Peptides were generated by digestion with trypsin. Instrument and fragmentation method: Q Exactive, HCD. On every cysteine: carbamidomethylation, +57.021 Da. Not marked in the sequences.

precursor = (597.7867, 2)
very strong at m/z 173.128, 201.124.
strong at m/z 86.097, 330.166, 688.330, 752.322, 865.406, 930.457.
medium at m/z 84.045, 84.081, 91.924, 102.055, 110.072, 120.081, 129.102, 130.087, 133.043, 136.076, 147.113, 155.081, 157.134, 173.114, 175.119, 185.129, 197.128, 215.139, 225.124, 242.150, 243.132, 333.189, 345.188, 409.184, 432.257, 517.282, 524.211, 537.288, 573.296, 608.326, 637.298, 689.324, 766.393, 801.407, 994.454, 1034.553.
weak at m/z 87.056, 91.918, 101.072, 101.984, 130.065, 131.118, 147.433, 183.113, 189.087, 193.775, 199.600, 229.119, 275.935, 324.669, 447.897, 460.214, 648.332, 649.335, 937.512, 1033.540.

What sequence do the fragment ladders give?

Given a precursor m/z of 597.7867 and a charge of 2+, the neutral mass equals 1193.559 Da.

The y series is read from the C-terminus and starts from water plus a proton (19.018):
y1 175.119: +156.101 = R
y3 409.184: +234.065 = a gap consistent with M(+15.99) + S
y4 524.211: +115.027 = D
y5 637.298: +113.087 = L/I
y6 752.322: +115.024 = D
y7 865.406: +113.084 = L/I
y8 994.454: +129.048 = E
Beyond the last y ion, up to the whole peptide (MH+): 200.11 = a gap consistent with L/I + S, or T + V

The b series is read from the N-terminus and starts from a proton (1.007):
b2 201.124: +200.117 = a gap consistent with L/I + S, or T + V
b3 330.166: +129.042 = E

The steps fix <gap 200.117>ELDLD<gap 234.065>R, where a mass stands for residues that they leave open. Each L may be isoleucine.

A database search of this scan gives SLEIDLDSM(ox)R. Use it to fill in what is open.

SL weighs 200.116, for the gap of 200.117.
SM(ox) weighs 234.067, for the gap of 234.065.
Its calculated mass is 1193.560 Da, and the precursor gives 1193.559.

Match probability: 0.99
Peaks accounted for: 173.13 (a2+), 201.12 (b2+), 86.10 (immonium L/I), 752.32 (y6+), 330.17 (b3+), 688.33 (y6-CH4SO+), 865.41 (y7+), 930.46 (y8-CH4SO+), 801.41 (y7-CH4SO+), 637.30 (y5+), 994.45 (y8+), 573.30 (y5-CH4SO+), 524.21 (y4+), 215.14 (internal LE-CO), 84.05 (immonium E-H2O), 102.06 (immonium E), 409.18 (y3+), 345.19 (y3-CH4SO+), 175.12 (y1+), 225.12 (internal LE-H2O), 243.13 (internal LE), 460.21 (y4-CH4SO+), 183.11 (b2-H2O+), 229.12 (internal ID)